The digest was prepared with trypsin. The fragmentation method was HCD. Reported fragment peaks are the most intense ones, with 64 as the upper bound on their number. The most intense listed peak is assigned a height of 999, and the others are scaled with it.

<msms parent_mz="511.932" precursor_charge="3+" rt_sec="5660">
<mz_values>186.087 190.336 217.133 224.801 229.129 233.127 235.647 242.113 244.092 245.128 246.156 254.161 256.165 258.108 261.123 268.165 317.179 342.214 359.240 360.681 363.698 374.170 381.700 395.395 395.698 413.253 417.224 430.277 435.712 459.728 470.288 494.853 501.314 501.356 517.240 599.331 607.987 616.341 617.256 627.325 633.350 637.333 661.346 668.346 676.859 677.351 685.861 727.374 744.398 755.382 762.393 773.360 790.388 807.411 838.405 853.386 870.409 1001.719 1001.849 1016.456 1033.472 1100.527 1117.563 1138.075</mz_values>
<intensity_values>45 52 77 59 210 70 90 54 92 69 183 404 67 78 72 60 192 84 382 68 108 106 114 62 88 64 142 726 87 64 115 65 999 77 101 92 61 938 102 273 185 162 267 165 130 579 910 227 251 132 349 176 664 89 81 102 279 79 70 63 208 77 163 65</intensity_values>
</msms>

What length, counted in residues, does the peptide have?
Its length is 13 residues.

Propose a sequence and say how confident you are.
YPRPFEQDAALAR (near certain, 99%)

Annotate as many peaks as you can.
PF-28 internal at 217.133 | y(2)-17 at 229.129 | a(2) at 233.127 | QD internal at 244.092 | PF internal at 245.128 | y(2) at 246.156 | PR internal at 254.161 | AAL internal at 256.165 | EQ internal at 258.108 | b(2) at 261.123 | y(3)-17 at 342.214 | y(3) at 359.240 | y(7)-18^2 at 363.698 | PFE internal at 374.170 | b(6)^2 at 395.698 | y(4)-17 at 413.253 | b(3) at 417.224 | y(4) at 430.277 | b(7)^2 at 459.728 | y(5) at 501.314 | b(8)^2 at 517.240 | y(6) at 616.341 | PFEQD internal at 617.256 | PRPFE internal at 627.325 | a(5) at 633.350 | y(11)^2 at 637.333 | b(5) at 661.346 | y(12)-18^2 at 676.859 | y(12)-17^2 at 677.351 | y(12)^2 at 685.861 | y(7)-17 at 727.374 | y(7) at 744.398 | PRPFEQ internal at 755.382 | a(6) at 762.393 | b(6)-17 at 773.360 | b(6) at 790.388 | b(8)-17 at 1016.456 | b(8) at 1033.472 | y(10)-17 at 1100.527 | y(10) at 1117.563

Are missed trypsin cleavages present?
None.